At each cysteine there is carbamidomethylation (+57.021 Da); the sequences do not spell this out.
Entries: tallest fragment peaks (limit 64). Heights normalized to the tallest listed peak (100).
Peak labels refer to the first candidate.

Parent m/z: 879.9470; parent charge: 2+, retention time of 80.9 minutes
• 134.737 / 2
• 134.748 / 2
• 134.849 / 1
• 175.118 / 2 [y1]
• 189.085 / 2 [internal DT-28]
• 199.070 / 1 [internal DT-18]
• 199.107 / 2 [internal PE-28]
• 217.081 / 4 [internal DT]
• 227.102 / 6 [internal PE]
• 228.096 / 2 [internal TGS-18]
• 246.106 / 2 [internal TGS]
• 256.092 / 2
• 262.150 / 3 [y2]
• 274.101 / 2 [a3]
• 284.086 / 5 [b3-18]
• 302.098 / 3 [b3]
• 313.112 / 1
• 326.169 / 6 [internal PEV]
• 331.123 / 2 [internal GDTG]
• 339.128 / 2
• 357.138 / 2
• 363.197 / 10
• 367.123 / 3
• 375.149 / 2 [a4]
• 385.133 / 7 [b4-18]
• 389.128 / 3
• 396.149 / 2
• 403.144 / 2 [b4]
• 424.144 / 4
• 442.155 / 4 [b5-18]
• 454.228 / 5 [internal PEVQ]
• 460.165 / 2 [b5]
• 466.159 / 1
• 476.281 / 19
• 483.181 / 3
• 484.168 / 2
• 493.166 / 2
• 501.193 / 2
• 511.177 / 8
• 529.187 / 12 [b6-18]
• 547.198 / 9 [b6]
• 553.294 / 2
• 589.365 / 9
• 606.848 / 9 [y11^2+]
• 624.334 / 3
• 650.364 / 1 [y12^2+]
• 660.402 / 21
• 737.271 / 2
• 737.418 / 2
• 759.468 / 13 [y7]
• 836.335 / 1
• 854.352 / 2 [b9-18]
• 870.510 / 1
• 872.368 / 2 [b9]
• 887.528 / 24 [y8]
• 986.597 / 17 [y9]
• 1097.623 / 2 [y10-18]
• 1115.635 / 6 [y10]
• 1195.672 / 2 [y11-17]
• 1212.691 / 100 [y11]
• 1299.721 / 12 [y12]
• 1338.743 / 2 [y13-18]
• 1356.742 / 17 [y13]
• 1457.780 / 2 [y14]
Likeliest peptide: EGDTGSPEVQIAILSSR
Confidence in the match: very high, 99%
PTMs: none | Monoisotopic mass: 1757.8796 Da | Matched intensity: 72% | Backbone bonds with an ion: 10 of 16 | Residues the ladder does not order: E1-D3, I11-S15

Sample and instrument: Peptides were produced with trypsin as the protease. The spectra come from Q Exactive, and fragmentation was by HCD.